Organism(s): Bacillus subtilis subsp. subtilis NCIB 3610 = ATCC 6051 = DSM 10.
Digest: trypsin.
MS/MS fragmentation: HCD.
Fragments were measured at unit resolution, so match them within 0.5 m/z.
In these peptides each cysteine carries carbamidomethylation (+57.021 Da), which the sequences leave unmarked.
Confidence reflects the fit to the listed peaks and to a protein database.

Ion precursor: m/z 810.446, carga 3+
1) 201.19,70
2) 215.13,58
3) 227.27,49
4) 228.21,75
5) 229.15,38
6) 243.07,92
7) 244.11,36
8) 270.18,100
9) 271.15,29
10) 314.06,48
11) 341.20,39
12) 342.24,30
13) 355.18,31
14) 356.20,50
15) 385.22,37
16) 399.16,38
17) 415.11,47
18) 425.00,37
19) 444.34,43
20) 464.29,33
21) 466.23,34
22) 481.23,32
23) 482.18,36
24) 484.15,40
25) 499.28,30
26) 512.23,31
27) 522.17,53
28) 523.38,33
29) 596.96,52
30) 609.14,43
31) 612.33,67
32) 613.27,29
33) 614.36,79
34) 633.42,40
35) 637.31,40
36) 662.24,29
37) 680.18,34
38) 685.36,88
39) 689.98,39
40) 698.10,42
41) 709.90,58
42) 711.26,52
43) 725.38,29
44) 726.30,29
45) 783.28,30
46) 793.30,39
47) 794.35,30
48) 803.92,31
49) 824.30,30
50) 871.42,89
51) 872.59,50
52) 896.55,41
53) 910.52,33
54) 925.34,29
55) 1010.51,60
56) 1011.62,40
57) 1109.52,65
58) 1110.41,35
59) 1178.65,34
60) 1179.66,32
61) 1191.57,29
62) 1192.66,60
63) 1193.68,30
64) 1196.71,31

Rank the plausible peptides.
NIISALIVPTDTPGLTITSPYDK (confidence 0.99)

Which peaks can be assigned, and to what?
228.21 b2
341.20 b3
425.00 y3
499.28 b5
522.17 y4
609.14 y5
612.33 b6
613.27 b6 M+1
725.38 b7
1191.57 y11